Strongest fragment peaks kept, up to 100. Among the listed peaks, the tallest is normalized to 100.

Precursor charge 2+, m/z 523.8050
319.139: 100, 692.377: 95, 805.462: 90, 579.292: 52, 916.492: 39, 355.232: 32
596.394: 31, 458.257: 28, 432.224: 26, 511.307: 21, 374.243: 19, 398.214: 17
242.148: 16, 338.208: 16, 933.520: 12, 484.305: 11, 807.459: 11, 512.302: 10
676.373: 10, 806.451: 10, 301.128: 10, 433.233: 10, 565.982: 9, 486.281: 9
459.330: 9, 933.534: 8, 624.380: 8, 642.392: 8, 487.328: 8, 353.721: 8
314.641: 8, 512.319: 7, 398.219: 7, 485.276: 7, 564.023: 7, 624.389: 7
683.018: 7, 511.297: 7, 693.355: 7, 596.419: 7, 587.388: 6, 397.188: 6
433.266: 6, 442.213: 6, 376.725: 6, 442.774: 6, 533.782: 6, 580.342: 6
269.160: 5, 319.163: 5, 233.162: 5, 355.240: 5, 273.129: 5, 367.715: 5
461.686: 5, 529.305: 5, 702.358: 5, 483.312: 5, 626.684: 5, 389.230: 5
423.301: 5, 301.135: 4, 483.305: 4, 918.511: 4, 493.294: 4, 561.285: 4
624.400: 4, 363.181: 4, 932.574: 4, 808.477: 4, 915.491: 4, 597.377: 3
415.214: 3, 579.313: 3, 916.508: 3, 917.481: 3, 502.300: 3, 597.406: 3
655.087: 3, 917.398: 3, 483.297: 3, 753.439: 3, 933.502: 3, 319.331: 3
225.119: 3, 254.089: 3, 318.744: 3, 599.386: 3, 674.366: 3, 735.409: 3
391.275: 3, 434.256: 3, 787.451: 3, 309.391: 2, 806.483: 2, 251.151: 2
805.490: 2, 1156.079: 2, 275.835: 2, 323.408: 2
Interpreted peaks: 225.119 is b2-NH3, 242.148 is b2, 251.151 is internal-LH, 301.128 is y2-H2O, 319.139 is y2, 338.208 is b3-NH3, 355.232 is b3, 374.243 is internal-IIF, 398.219 is internal-FLH, 432.224 is y3, 433.266 is b7²⁺, 487.328 is internal-IIFL, 502.300 is internal-QIIF, 561.285 is y4-H2O, 579.292 is y4, 597.377 is b5-H2O, 692.377 is y5, 805.462 is y6, 916.492 is y7-NH3, 933.520 is y7
Shortlist:
* LQIIFLHY (firm, 99%)
Calculated mass: 1045.5961 Da
Intensity explained: 52%
Backbone bonds with an ion: 7 of 7
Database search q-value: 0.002
Protein match: Asporin (Aspn, Q99MQ4)
Protein's organism: Mus musculus
Precursor neutral mass: 1045.595 Da
Residues the ladder does not order: none

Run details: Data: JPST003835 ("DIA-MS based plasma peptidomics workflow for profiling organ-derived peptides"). This sample is of Mus musculus origin. Sample details: material: muscle; extract: endogenous peptide extract. No protease was added before measurement. The peptides were measured on timsTOF HT.